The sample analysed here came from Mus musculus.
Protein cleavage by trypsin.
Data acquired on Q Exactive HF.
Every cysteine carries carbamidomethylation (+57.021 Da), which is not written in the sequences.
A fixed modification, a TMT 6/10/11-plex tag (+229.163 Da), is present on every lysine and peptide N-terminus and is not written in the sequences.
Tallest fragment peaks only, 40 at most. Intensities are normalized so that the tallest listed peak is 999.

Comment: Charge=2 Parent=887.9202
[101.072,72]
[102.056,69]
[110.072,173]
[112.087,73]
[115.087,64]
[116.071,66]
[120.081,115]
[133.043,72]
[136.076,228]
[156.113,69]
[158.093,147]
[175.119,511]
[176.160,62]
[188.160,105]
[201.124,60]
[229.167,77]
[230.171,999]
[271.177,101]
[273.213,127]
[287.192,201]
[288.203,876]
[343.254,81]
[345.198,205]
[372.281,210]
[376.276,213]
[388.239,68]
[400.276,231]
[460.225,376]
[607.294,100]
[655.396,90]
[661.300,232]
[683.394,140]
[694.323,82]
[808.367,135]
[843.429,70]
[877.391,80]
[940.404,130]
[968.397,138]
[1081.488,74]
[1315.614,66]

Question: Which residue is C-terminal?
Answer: R, that is, arginine.

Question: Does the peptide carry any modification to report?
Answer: No modifications to list.

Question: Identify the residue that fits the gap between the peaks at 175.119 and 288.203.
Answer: The peaks are 113.084 apart, matching leucine or isoleucine (L/I) with residue mass 113.084.

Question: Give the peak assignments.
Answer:
175.119	y1
288.203	y2
1315.614	y10
345.198	b1
460.225	b2
607.294	b3
694.323	b4
808.367	b5
968.397	b6
1081.488	b7
158.093	y1-17
271.177	y2-17
940.404	a6
101.072	immonium Q
112.087	immonium R-17
120.081	immonium F
133.043	immonium C(cam)
136.076	immonium Y
230.171	whole tag

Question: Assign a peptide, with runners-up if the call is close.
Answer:
1. DDFSNCLYQDLR, confident